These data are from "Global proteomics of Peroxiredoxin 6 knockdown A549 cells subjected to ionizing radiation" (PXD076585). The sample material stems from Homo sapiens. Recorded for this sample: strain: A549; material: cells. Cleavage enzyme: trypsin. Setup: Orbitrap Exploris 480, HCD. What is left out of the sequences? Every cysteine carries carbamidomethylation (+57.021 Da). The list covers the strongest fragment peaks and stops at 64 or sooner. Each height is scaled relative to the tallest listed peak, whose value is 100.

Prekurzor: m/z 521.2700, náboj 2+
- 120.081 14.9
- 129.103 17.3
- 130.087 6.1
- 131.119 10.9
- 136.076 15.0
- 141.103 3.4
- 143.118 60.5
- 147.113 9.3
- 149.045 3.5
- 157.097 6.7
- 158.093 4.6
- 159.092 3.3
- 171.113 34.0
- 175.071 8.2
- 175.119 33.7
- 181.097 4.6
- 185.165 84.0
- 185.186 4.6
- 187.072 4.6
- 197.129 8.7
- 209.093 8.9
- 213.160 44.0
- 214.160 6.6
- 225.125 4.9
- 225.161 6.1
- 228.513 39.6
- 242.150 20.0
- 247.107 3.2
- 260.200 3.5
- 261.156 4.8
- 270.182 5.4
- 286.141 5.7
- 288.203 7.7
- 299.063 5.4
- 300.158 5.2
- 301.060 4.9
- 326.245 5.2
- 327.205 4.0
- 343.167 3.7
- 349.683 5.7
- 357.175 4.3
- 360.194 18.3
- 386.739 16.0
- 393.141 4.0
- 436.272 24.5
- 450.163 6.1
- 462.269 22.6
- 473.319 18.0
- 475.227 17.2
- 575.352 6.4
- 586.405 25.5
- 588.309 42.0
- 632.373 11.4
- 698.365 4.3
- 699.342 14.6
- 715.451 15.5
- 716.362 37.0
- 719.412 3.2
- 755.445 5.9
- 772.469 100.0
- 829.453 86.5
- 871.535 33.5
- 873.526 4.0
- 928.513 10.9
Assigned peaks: a(2) at 143.12; y(1)-NH3 at 158.09; b(2) at 171.11; y(1) at 175.12; y(6)-NH3++ at 286.14; b(3) at 300.16; y(3)-H2O at 343.17; b(4) at 357.18; y(6) at 588.31
First choice: GLEGPGGLEGR
Posterior probability: 65%
Alternatives: something else, 35%
Precursor neutral mass: 1040.525 Da